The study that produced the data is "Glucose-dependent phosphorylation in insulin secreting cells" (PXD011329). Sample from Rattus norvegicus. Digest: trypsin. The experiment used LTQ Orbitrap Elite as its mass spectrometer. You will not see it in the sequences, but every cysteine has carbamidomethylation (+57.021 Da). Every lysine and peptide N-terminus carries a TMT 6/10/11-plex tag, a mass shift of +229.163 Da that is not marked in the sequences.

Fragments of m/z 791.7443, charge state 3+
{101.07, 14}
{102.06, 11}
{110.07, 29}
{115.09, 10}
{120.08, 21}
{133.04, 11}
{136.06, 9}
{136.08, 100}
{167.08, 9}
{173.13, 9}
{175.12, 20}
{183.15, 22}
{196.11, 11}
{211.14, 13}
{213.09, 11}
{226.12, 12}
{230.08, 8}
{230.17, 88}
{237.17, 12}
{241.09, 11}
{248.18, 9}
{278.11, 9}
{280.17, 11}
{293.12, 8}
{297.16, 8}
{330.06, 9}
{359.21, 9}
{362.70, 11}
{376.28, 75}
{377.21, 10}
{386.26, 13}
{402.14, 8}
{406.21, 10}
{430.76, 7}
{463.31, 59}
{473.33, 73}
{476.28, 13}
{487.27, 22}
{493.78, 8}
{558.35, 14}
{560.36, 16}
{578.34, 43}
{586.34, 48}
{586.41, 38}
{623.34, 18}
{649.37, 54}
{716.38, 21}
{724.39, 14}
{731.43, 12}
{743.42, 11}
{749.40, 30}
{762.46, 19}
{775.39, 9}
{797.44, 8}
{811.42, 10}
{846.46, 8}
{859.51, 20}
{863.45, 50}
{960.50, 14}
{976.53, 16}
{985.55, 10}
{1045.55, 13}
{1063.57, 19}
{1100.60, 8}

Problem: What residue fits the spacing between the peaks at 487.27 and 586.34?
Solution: For a gap of 99.07, the match is valine (V), with residue mass 99.07.

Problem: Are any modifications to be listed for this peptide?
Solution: Yes, the peptide carries phosphorylation on S11.

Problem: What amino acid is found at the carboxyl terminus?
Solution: K, lysine.

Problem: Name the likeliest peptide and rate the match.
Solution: EQVYNISINGS(ph)PLADSK
Confidence: 98%
Other possibilities: none found

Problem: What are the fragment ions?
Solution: y1+ +K 376.28 | y2+ +S 463.31 | y3+ +D 578.34 | y4+ +A 649.37 | y5+ +L 762.46 | y6+ +P 859.51 | b1+ +E 359.21 | b2+ +Q 487.27 | b3+ +V 586.34 | b4+ +Y 749.40 | b5+ +N 863.45 | b6+ +I 976.53 | b7+ +S 1063.57 | y8-H3PO4+ 985.55 | b7-H2O+ 1045.55 | a3+ 558.35 | PL-CO internal 183.15 | PL internal 211.14 | YN internal 278.11 | Imm-Q 101.07 | Imm-E 102.06 | Imm-Y 136.08 | whole tag 230.17